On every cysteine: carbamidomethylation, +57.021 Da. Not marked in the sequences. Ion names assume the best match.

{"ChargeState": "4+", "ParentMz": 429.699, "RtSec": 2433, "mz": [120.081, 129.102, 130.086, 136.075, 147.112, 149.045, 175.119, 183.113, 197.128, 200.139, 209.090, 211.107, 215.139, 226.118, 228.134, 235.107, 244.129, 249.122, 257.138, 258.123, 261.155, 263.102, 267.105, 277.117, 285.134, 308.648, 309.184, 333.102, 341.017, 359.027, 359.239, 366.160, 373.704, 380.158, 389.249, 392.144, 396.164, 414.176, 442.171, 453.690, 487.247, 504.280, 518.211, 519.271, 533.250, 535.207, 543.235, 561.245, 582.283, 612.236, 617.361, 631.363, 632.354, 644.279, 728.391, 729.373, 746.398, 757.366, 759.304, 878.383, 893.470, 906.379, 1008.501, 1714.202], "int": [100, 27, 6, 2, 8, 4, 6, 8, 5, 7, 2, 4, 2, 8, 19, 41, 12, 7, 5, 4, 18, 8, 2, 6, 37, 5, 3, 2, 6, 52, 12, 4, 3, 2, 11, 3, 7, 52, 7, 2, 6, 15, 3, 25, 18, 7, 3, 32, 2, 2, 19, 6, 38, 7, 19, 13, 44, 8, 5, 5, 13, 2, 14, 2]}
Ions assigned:
y_1 +K 147.112
y_2 +N 261.155
y_3 +K 389.249
y_4 +D 504.280
y_5 +L 617.361
y_5++ 309.184
y_6 +E 746.398
y_6++ 373.704
y_7 +F 893.470
y_8 +D 1008.501
b_2 +FH 285.134
b_3 +E 414.176
b_4 +F 561.245
y_1-H2O 129.102
y_1-NH3 130.086
y_2-NH3 244.129
y_4-NH3 487.247
y_6-H2O 728.391
y_6-NH3 729.373
b_3-H2O 396.164
b_4-H2O 543.235
b_5-CH4SO 644.279
b_6-CH4SO 759.304
b_7-CH4SO 906.379
a_2 257.138
a_4 533.250
int(DF-CO) 235.107
int(EF-CO) 249.122
int(DF) 263.102
int(EF) 277.117
int(DFE) 392.144
immonium F 120.081
Best hit: FHEFM[+15.9949]DFELDKNK
Estimated probability: 99%
Runners-up: n/a
Modified residues: oxidation on M5; Molecular formula: C78H110N18O24S; Backbone bonds with an ion: 11 of 12; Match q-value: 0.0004; Source protein: PiggyBac transposable element-derived protein domain-containing protein (GSPATT00016627001, A0DFJ7); Taxon: Paramecium tetraurelia; Measured neutral mass: 1714.767 Da

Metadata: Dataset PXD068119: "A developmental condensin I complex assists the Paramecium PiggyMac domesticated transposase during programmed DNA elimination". Taxonomy: Paramecium tetraurelia. The peptides come from proteins digested with trypsin. Instrument used: timsTOF Pro 2.